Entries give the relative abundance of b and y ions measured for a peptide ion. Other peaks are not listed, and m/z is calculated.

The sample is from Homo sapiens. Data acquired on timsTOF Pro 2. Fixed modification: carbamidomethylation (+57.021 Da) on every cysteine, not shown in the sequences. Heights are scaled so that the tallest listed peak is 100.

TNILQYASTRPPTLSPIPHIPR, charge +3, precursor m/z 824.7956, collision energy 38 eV
216.098	36	b2
310.187	49	y5(2+)
329.182	77	b3
442.266	90	b4
570.325	85	b5
574.807	85	b10(2+)
662.890	77	y12(2+)
791.465	40	y14(2+)
834.981	66	y15(2+)
870.499	51	y16(2+)
952.031	100	y17(2+)
992.505	31	b9
1016.060	30	y18(2+)
1072.602	55	y19(2+)

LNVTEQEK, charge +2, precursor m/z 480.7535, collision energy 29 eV
228.134	40	b2
276.155	28	y2
327.203	22	b3
404.214	34	y3
428.250	24	b4
533.257	61	y4
557.293	14	b5
634.304	100	y5
685.352	10	b6
733.373	53	y6
847.416	52	y7

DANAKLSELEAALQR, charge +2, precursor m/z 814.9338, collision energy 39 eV
301.114	90	b3
372.151	32	b4
416.262	88	y3
487.299	67	y4
500.246	54	b5
613.330	100	b6
687.378	80	y6
700.362	51	b7
800.462	57	y7
829.405	43	b8
929.505	62	y8
1016.537	49	y9
1129.621	65	y10

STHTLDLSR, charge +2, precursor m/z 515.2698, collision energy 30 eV
326.146	35	b3
375.235	64	y3
427.194	32	b4
490.262	54	y4
540.278	35	b5
603.346	83	y5
655.305	32	b6
704.394	100	y6
768.389	44	b7
841.453	56	y7
942.500	31	y8

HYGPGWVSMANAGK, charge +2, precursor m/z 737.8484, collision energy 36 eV
204.134	100	y2
275.171	55	y3
301.130	52	b2
358.151	67	b3
389.214	88	y4
460.251	60	y5
512.225	71	b5
591.292	60	y6
678.324	30	y7
698.305	57	b6
777.392	80	y8
797.373	44	b7
963.472	56	y9
1086.483	36	b10
1117.546	55	y11
1174.567	49	y12
1200.526	77	b11
1337.631	32	y13

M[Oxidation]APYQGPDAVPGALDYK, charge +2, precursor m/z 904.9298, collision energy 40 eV
310.176	49	y2
425.203	49	y3
479.196	81	b4
538.287	47	y4
607.254	76	b5
664.276	75	b6
763.398	71	y7
862.467	65	y8
876.356	26	b8
933.504	47	y9
1046.461	54	b10
1145.584	41	y11
1202.605	100	y12
1330.664	36	y13
1590.780	58	y15

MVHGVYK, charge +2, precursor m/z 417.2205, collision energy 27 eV
310.176	51	y2
368.175	43	b3
425.197	36	b4
466.266	20	y4
524.265	26	b5
603.325	100	y5
687.328	26	b6
702.393	21	y6